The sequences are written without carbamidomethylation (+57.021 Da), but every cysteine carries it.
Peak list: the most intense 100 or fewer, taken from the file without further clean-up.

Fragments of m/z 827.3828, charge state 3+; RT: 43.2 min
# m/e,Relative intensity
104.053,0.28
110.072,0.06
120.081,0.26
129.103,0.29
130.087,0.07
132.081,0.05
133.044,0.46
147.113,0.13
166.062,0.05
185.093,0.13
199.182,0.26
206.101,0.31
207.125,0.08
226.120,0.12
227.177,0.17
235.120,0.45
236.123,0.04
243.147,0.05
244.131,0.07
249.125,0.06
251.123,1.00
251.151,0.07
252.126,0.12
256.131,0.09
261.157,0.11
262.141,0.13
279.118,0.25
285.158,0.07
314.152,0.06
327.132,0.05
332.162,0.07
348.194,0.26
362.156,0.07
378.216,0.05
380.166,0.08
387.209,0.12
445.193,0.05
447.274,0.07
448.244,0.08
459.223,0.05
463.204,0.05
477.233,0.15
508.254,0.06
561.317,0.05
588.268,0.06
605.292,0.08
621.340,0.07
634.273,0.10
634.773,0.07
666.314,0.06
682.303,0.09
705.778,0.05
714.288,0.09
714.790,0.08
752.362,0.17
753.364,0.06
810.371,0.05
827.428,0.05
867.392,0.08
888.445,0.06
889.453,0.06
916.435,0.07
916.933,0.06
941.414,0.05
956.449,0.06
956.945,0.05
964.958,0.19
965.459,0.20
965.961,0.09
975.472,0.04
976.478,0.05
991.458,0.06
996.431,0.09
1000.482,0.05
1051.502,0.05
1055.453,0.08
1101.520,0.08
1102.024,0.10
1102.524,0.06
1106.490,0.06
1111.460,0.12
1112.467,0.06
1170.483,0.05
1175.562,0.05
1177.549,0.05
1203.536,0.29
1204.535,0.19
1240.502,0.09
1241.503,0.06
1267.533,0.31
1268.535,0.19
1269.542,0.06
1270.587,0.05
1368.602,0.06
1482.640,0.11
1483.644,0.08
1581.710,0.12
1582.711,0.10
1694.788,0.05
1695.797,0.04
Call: MFTTAPHLVNKEDEDFQESNK, 99%
Monoisotopic mass: 2479.1326 Da
Cleavages seen: 18 of 20
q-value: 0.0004
Source protein: Ceruloplasmin (LOC113918504, A0A6J2CL08)
Peak annotations:
mz,ion
104.053,imm(M)
110.072,imm(H)
120.081,imm(F)
129.103,y1-H2O+
130.087,y1-NH3+
147.113,y1+
207.125,internal PH-CO
235.120,internal PH
236.123,internal PH isotope
243.147,y2-H2O+
244.131,y2-NH3+
249.125,internal FT
251.123,a2+
251.151,internal HL
252.126,a2+ isotope
261.157,y2+
279.118,b2+
362.156,b3-H2O+
380.166,b3+
447.274,internal PHLV
459.223,y4-H2O+
463.204,b4-H2O+
477.233,y4+
561.317,internal PHLVN
588.268,y5-NH3+
605.292,y5+
752.362,y6+
753.364,y6+ isotope
867.392,y7+
916.435,y15++
916.933,y15++ isotope
956.449,y16-NH3++
956.945,y16-NH3++ isotope
964.958,y16++
965.459,y16++ isotope
965.961,y16++ 2nd isotope
996.431,y8+
1000.482,y17++
1101.520,y19++
1102.024,y19++ isotope
1102.524,y19++ 2nd isotope
1111.460,y9+
1112.467,y9+ isotope
1240.502,y10+
1241.503,y10+ isotope
1368.602,y11+
1482.640,y12+
1483.644,y12+ isotope
1581.710,y13+
1582.711,y13+ isotope
1694.788,y14+
1695.797,y14+ isotope
Apparently also in the isolation window: LLCPDNMQSM[Oxidation]SVDK, charge 2, m/z 827.37; its peaks: b2+ 227.177, y2+ 262.141, b3+ 387.209, y4+ 448.244, y7+ 810.371, y8+ 941.414, y9+ 1055.453, y10+ 1170.483, y11+ 1267.533

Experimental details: The origin of the sample is Zalophus californianus. Conditions of this sample: material: plasma, undepleted. The protease used was trypsin. Mass spectrometer: Orbitrap Fusion Lumos.